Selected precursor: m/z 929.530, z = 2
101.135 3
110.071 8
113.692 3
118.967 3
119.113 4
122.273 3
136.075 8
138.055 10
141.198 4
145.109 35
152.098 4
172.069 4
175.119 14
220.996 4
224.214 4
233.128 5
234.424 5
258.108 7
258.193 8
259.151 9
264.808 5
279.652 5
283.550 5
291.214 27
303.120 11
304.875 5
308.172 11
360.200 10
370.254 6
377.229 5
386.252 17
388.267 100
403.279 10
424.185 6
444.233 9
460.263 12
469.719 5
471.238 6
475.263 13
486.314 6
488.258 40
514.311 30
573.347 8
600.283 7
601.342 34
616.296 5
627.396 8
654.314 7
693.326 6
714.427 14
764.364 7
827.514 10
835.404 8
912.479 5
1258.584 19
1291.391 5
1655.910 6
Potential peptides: {"(+144.10)-NTQIIIQEESGIPK(+144.10)": 0.99}
Modifications: an iTRAQ 4-plex tag on the N-terminus and an iTRAQ 4-plex tag on K14; Calculated monoisotopic mass: 1857.0451 Da; Matched intensity: 50%; Bonds covered: 8 of 13; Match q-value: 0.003; Order taken from the database: Q7-I12
Ion assignments: 388.267 y2 | 488.258 b3 | 145.109 tag ion | 601.342 b4 | 291.214 y1 | 714.427 b5 | 460.263 a3 | 360.200 b2 | 827.514 b6 | 259.151 b1 | 627.396 y5-18 | 573.347 a4 | 258.108 internal QE | 370.254 y2-18

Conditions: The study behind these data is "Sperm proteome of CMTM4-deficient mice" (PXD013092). The sample was obtained from Mus musculus. Sample details: material: sperm; itraq mix: Cmtm4 knockout and wild type. Digestion was done with trypsin. Instrument = Q Exactive.